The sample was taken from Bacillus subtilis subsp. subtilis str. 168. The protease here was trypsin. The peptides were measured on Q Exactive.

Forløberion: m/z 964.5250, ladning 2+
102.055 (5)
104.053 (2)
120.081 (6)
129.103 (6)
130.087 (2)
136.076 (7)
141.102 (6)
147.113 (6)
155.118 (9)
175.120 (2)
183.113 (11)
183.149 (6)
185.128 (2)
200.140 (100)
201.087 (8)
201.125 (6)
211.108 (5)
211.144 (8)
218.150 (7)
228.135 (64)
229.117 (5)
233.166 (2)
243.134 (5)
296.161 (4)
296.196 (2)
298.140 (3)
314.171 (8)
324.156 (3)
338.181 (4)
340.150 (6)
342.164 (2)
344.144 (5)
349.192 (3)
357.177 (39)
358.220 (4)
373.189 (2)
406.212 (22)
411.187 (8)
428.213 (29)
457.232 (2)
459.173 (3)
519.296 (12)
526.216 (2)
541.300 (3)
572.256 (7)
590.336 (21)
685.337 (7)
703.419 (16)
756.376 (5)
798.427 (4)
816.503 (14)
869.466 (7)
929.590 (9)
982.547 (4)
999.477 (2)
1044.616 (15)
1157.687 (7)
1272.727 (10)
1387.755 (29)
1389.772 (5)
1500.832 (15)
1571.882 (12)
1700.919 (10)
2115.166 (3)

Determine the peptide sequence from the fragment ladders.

With a charge of 2+, the precursor at m/z 964.5250 amounts to 1927.035 Da as a neutral molecule.

y ions read from the C-terminal end; the starting point is water plus a proton (19.018):
y1 147.113: +128.095 = K
y2 218.150: +71.037 = A
y3 349.192: +131.042 = M
y4 406.212: +57.020 = G
y5 519.296: +113.084 = L/I
y6 590.336: +71.040 = A
y7 703.419: +113.083 = L/I
y8 816.503: +113.084 = L/I
y9 929.590: +113.087 = L/I
y10 1044.616: +115.026 = D
y11 1157.687: +113.071 = L/I
y12 1272.727: +115.040 = D
y13 1387.755: +115.028 = D
y14 1500.832: +113.077 = L/I
y15 1571.882: +71.050 = A
y16 1700.919: +129.037 = E
Final y -> MH+: 227.12 = tentatively A + R, or L/I + N, or Q + V, order unknown

The b series goes from the N-terminus, and its starting value is a proton (1.007):
b2 228.135: +227.128 = tentatively A + R, or L/I + N, or Q + V, order unknown
b3 357.177: +129.042 = E
b4 428.213: +71.036 = A
b5 541.300: +113.087 = L/I
b(n) 999.477: +458.177 = an unread stretch

Reading, N- to C-terminus: {227.128}EALDDLDLLLALGMAK (unresolved stretches are given as masses). L = Leu or Ile.

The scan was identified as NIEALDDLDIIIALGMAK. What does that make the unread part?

NI accounts for the 227.128 gap (calc. 227.127).
Its calculated mass is 1927.034 Da, and the precursor gives 1927.035.

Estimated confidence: 99%
Annotated peaks:
200.140: a2
228.135: b2
357.177: b3
1387.755: y13
428.213: b4
406.212: y4
590.336: y6
703.419: y7
1044.616: y10
1500.832: y14
816.503: y8
1571.882: y15
519.296: y5
1272.727: y12
1700.919: y16
929.590: y9
314.171: internal IEA
411.187: b4-17
201.087: internal EA
218.150: y2
1157.687: y11
340.150: b3-17
147.113: y1
129.103: y1-18
201.125: y2-17
229.117: internal LD
211.108: b2-17
344.144: internal LDD
102.055: imm E
243.134: internal IE
296.161: internal IEA-18
349.192: y3
541.300: b5
459.173: internal DDLD
457.232: internal LDDL
130.087: y1-17
104.053: imm M
185.128: internal AL
999.477: b9
373.189: internal ALGM